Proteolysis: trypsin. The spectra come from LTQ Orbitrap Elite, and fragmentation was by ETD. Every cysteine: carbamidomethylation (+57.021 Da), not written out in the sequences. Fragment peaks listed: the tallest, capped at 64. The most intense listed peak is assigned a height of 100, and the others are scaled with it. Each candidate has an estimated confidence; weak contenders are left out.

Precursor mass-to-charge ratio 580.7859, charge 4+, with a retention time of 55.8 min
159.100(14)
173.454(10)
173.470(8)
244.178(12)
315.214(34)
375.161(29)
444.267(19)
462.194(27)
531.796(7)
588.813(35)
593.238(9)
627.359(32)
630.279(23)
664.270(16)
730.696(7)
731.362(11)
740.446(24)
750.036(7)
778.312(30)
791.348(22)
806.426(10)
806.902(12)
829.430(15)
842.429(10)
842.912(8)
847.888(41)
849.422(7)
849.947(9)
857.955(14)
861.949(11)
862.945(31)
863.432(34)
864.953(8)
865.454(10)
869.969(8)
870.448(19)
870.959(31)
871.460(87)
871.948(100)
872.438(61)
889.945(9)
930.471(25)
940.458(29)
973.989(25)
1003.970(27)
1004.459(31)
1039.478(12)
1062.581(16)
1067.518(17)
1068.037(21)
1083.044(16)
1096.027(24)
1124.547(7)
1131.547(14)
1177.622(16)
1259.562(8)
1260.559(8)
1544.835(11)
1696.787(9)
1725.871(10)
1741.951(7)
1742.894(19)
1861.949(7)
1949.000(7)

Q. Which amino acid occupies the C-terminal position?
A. Residue: lysine (K).

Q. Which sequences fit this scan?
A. GGGEGSMANRPNNANHLSPQALK (prob. 99%)

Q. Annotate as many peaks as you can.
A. z2 = 244.18, z3 = 315.21, c5 = 375.16, c6 = 462.19, z10 2+ = 531.80, z11 2+ = 588.81, c7 = 593.24, z6 = 627.36, c13 2+ = 630.28, c8 = 664.27, z21 3+ = 730.70, z7 = 740.45, c9 = 778.31, c16 2+ = 791.35, z15 2+ = 829.43, c17 2+ = 847.89, z16 2+ = 864.95, z16 2+ M+1 = 865.45, z17 2+ = 930.47, z18 2+ = 973.99, c20 2+ = 1003.97, c21 2+ = 1039.48, z10 = 1062.58, c22 2+ = 1096.03, z11+H = 1177.62, c13 = 1259.56, c13 M+1 = 1260.56, z14+H = 1544.84

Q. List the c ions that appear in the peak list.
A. c5, c6, c7, c8, c9, c13, c16, c17, c20, c21 and c22.

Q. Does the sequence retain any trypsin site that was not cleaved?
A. None present.

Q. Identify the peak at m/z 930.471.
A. The annotation at m/z 930.471 is z17 2+, which stands for the last 17 residues (MANRPNNANHLSPQALK), charge 2+.

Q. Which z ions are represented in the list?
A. z2, z3, z6, z7, z10, z11, z15, z16, z17, z18 and z21.